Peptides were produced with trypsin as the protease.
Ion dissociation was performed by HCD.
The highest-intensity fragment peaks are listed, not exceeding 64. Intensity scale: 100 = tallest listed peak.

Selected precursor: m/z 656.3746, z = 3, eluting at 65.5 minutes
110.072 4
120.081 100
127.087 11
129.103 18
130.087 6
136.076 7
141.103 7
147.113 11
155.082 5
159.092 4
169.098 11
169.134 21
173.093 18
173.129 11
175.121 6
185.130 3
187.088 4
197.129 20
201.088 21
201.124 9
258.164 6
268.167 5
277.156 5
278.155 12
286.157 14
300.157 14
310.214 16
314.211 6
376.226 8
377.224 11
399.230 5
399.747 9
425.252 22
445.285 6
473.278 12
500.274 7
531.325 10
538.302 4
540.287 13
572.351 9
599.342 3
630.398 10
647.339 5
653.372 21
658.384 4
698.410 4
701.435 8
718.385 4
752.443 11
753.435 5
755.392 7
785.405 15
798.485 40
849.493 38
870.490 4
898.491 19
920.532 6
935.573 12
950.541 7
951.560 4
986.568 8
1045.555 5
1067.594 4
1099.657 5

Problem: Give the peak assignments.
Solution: {"175.12": "y1 +R", "531.33": "y5", "630.40": "y6 +V", "701.44": "y7 +A", "798.49": "y8 +P", "399.75": "y8^2", "986.57": "y10 +ST", "1099.66": "y11 +L", "286.16": "b2 +VW", "755.39": "b7", "258.16": "a2", "159.09": "imm. W"}

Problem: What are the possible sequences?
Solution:
1) VWIGQNGLLSTPAVSAVVR [99%]
Probable second peptide in the scan: AEVVKEELFAPVLYVMK, charge 3, m/z 655.70; its peaks: y1 147.11, b2 201.09, y2 278.16, b3 300.16, y3 377.22, y4 540.29, y5 653.37, y6 752.44, b7 785.41, y7 849.49, b8 898.49, y8 920.53